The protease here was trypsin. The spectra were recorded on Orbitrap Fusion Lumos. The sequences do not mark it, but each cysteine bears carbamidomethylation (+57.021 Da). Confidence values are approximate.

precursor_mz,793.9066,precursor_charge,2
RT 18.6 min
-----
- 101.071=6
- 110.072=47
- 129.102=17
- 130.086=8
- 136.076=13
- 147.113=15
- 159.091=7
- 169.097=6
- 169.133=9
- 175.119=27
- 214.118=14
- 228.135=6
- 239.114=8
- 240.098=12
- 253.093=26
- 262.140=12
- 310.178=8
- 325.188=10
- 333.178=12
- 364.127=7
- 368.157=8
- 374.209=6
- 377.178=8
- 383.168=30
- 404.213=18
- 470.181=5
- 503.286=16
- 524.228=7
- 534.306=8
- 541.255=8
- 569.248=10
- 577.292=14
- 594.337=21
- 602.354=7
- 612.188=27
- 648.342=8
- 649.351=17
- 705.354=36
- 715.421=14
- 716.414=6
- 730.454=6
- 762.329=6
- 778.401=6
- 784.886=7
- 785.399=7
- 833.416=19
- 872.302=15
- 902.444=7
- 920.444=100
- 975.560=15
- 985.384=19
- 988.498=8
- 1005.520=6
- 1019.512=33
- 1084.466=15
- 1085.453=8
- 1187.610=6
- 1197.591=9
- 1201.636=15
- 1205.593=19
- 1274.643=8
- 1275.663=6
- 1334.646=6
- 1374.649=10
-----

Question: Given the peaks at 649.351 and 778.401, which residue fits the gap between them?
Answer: The peaks are 129.050 apart, matching glutamate (E) with residue mass 129.043.

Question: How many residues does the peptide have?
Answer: The peptide is 13 residues long.

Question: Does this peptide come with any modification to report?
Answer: The answer is no.

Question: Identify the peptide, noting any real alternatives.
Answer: QQEPVQVEPIEYK - almost certain

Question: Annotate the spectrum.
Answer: 101.071 [a1]; 129.102 [y1-H2O]; 130.086 [y1-NH3]; 136.076 [Imm-Y]; 147.113 [y1]; 239.114 [b2-H2O]; 240.098 [b2-NH3]; 310.178 [y2]; 325.188 [int. PVQ]; 368.157 [b3-H2O]; 649.351 [y5]; 778.401 [y6]; 784.886 [parent-H2O(2+)]; 785.399 [parent-NH3(2+)]; 920.444 [b8-H2O]; 988.498 [y8-NH3]; 1005.520 [y8]; 1201.636 [y10]

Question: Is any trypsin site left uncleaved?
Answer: None were missed.